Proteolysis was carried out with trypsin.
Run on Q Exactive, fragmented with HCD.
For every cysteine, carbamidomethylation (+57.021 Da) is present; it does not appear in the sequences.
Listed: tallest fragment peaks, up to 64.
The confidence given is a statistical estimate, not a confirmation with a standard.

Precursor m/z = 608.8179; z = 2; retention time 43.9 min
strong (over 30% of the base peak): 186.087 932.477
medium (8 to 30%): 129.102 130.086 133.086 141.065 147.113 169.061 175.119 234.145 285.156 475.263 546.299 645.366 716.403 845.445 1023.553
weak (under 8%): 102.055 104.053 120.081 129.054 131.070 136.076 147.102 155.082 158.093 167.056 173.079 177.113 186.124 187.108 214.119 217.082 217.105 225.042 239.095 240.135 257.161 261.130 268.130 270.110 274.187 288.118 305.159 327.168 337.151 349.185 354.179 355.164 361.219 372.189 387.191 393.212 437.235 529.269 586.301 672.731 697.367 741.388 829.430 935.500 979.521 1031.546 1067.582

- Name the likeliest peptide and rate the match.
  ANVSEAVANSVR
Reliability: 0.99

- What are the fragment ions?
  175.119 [y1], 274.187 [y2], 361.219 [y3], 475.263 [y4], 546.299 [y5], 645.366 [y6], 716.403 [y7], 845.445 [y8], 932.477 [y9], 1031.546 [y10], 186.087 [b2], 285.156 [b3], 372.189 [b4], 529.269 [y5-NH3], 169.061 [b2-NH3], 268.130 [b3-NH3], 354.179 [b4-H2O], 355.164 [b4-NH3], 158.093 [a2], 257.161 [a3], 186.124 [internal NV-CO], 187.108 [internal VS], 214.119 [internal NV], 217.082 [internal SE], 270.110 [internal SEA-H2O], 288.118 [internal SEA], 102.055 [imm(E)]